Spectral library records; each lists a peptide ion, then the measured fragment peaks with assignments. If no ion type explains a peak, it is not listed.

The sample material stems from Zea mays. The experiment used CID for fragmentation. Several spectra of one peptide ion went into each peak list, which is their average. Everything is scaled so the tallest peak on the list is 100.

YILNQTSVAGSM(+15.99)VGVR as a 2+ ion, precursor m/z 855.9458
277.156=15 b2,
390.228=16 b3,
504.267=35 b4,
577.300=25 y5,
604.300=22 y12²⁺,
632.331=22 b5,
661.322=21 y13²⁺,
664.331=23 y6,
717.857=40 y14²⁺,
718.370=22 y14²⁺ 13C,
721.355=78 y7,
728.394=14 y8-CH4SO,
733.377=30 b6,
792.390=100 y8,
846.924=39 precursor-H2O²⁺,
891.458=19 y9,
901.460=24 b8-H2O,
919.477=20 b8,
962.529=18 a9,
978.491=54 y10,
990.509=17 b9,
1079.539=39 y11,
1321.643=14 y13
Confidence: 99%

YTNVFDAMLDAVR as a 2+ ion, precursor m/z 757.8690
237.119=7 a2,
265.112=9 b2,
315.160=6 internal TNV,
345.218=6 y3,
361.144=22 b3-H2O,
379.154=34 b3,
433.202=6 internal VFDA,
450.227=24 a4,
460.244=10 y4,
478.222=26 b4,
573.326=20 y5,
597.293=9 a5,
625.289=8 b5,
704.365=28 y6,
740.318=9 b6,
748.852=6 precursor-H2O²⁺,
749.346=11 precursor-NH3²⁺,
775.401=40 y7,
890.427=71 y8,
1037.495=100 y9,
1136.562=17 y10,
1250.602=15 y11
Confidence: 99%

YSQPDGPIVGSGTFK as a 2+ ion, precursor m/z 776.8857
361.144=35 b3-H2O,
379.155=15 b3,
579.301=9 internal PDGPIV,
587.801=53 y12²⁺,
596.295=49 y6,
642.822=33 y13-H2O²⁺,
651.829=17 y13²⁺,
695.363=29 y7,
767.871=9 precursor-H2O²⁺,
768.364=23 precursor-NH3²⁺,
905.499=21 y9,
945.490=15 y10-NH3,
962.518=26 y10,
1077.541=24 y11,
1174.595=100 y12
Confidence: 99%